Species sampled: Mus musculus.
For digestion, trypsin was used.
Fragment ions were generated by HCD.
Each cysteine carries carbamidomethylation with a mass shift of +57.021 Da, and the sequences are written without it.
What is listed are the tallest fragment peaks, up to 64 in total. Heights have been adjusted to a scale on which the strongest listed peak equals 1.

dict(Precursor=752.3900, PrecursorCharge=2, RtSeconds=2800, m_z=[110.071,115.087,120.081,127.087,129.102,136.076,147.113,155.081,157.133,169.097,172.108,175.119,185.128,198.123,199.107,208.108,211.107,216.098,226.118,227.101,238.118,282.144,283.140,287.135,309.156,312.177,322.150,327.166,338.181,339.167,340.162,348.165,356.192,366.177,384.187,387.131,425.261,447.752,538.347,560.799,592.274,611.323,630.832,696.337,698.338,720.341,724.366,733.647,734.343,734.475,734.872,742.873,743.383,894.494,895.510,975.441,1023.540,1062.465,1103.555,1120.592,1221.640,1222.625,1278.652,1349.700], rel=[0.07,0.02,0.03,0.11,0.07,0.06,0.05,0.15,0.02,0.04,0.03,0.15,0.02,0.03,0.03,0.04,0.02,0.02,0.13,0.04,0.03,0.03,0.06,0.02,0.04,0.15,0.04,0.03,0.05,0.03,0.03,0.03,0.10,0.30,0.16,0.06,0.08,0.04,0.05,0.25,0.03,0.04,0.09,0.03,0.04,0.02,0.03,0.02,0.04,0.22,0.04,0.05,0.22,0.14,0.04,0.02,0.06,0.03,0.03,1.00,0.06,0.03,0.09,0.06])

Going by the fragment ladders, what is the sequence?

The precursor sits at m/z 752.3900 with charge 2+, so the neutral mass is 1502.765 Da.

y ladder, read from the C-terminal end, beginning with water plus a proton (19.018):
y1 175.119: +156.101 = R
y2 312.177: +137.058 = H
y3 425.261: +113.084 = L/I
y4 538.347: +113.086 = L/I
y 894.494: +356.147 = an unassigned stretch
y 1023.540: +129.046 = E
y 1120.592: +97.052 = P
y 1221.640: +101.048 = T
y 1278.652: +57.012 = G
y 1349.700: +71.048 = A
What remains between the final y ion and the whole peptide (MH+)? 154.07 = a gap, perhaps G + P

The b ions, taken from the N-terminus, build up from a proton (1.007):
b2 155.081: +154.074 = a gap, perhaps G + P
b3 226.118: +71.037 = A
b4 283.140: +57.022 = G
b5 384.187: +101.047 = T

These steps get as far as [154.074 Da]AGTPE[356.147 Da]LLHR, leaving the gaps open. I and L are not distinguished.

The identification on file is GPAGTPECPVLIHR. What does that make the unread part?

154.074 = GP (calculated 154.074)
356.147 = C[+57.0215]PV (calculated 356.152)
Calculated mass 1502.766 Da; observed 1502.765 Da.

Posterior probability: 0.99
Fragment assignments:
1120.592 y9
366.177 b5-H2O
560.799 y9²⁺
743.383 parent-H2O²⁺
384.187 b5
175.119 y1
312.177 y2
155.081 b2
894.494 y7
226.118 b3
127.087 a2
356.192 a5
1278.652 y11
630.832 y11-H2O²⁺
425.261 y3
110.071 immonium H
283.140 b4
1221.640 y10
387.131 internal PEC
1349.700 y12
1023.540 y8
538.347 y4
227.101 internal PE
611.323 y10²⁺
447.752 y7²⁺
208.108 b3-H2O
169.097 internal PA
327.166 internal PAGT
696.337 internal PECPVL
198.123 a3
592.274 b7-H2O
199.107 internal TP